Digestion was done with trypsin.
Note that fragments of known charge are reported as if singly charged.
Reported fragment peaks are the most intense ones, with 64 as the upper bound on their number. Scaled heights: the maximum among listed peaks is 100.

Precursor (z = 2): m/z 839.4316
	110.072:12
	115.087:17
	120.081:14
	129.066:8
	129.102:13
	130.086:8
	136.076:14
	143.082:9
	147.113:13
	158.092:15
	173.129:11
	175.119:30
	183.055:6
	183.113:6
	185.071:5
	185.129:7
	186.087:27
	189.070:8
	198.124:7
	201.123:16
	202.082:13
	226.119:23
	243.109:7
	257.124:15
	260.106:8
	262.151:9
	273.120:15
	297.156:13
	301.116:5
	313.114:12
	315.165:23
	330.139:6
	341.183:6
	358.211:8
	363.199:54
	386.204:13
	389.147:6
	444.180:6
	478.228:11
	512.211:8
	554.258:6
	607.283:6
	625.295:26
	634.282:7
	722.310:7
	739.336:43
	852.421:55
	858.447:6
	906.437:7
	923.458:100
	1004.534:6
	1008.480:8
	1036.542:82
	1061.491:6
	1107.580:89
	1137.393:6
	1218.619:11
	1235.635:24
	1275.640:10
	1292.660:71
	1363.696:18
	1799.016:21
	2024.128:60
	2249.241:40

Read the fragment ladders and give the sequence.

Precursor m/z 839.4316, charge 2+, neutral mass 1676.849 Da.

From a start of water plus a proton (19.018), the y ions read from the C-terminal end:
y1 175.119: +156.101 = R
y2 262.151: +87.032 = S
y3 363.199: +101.048 = T
y4 478.228: +115.029 = D
y5 625.295: +147.067 = F
y6 739.336: +114.041 = N
y7 852.421: +113.085 = L/I
y8 923.458: +71.037 = A
y9 1036.542: +113.084 = L/I
y10 1107.580: +71.038 = A
y11 1235.635: +128.055 = Q
y12 1292.660: +57.025 = G
y13 1363.696: +71.036 = A
Delta (MH+ - last y): 314.16 = perhaps K + W (order unknown)

b series, read from the N-terminus, beginning at a proton (1.007):
b2 201.123: +200.116 = perhaps L/I + S, or T + V (order unknown)
b3 315.165: +114.042 = N
b4 386.204: +71.039 = A

Combined: (200.116 Da)NAGQALALNFDTSR. These steps give only the mass of each gap. Any L could be I.

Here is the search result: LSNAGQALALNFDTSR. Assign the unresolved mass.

LS accounts for the 200.116 gap (calc. 200.116).
Its calculated mass is 1676.848 Da, and the precursor gives 1676.849.

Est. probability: 0.99
Peak annotations: 175.119 y_1 | 262.151 y_2 | 363.199 y_3 | 478.228 y_4 | 625.295 y_5 | 739.336 y_6 | 852.421 y_7 | 923.458 y_8 | 1036.542 y_9 | 1107.580 y_10 | 1235.635 y_11 | 1292.660 y_12 | 1363.696 y_13 | 201.123 b_2 | 315.165 b_3 | 386.204 b_4 | 158.092 y_1-17 | 607.283 y_5-18 | 722.310 y_6-17 | 906.437 y_8-17 | 1218.619 y_11-17 | 1275.640 y_12-17 | 183.113 b_2-18 | 297.156 b_3-18 | 554.258 b_6-17 | 173.129 a_2 | 358.211 a_4 | 129.066 internal AG | 185.129 internal AL | 186.087 internal NA | 202.082 internal SN | 243.109 internal NAG | 257.124 internal AGQ | 273.120 internal SNA | 330.139 internal SNAG | 120.081 immonium F